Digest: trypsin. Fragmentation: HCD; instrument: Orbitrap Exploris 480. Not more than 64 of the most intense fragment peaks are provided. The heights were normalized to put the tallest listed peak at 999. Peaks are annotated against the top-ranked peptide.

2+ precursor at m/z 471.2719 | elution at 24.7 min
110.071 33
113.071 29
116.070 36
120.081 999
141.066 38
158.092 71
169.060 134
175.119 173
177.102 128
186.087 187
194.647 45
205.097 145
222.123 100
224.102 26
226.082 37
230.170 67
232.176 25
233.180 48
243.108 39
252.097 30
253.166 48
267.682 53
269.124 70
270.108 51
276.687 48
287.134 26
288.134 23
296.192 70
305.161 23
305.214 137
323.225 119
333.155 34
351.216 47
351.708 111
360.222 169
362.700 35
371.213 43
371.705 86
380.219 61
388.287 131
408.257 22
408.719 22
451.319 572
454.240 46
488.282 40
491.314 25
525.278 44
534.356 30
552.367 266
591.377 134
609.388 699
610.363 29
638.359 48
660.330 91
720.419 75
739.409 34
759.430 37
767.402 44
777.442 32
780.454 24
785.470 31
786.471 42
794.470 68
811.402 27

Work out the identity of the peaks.
y1 +K(tmtpro) (451.319) | y2 +T (552.367) | y3 +G (609.388) | b2 +GF (205.097) | b4 +AG (333.155) | y2-H2O (534.356) | y3-H2O (591.377) | y5-NH3 (720.419) | y5-H2O^2 (360.222) | a2 (177.102) | a4 (305.161) | internal AGG (186.087) | internal AGGT (287.134) | imm F (120.081) | cleaved tag (305.214)

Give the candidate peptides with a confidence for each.
GFAGGTK(tmtpro) (85%) or another sequence or form (15%)

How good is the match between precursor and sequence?
Calculated m/z 471.2724 implies an error of -1.1 ppm.

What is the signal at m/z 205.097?
Assignment for m/z 205.097: b2, i.e. the first 2 residues (GF), charge 1+.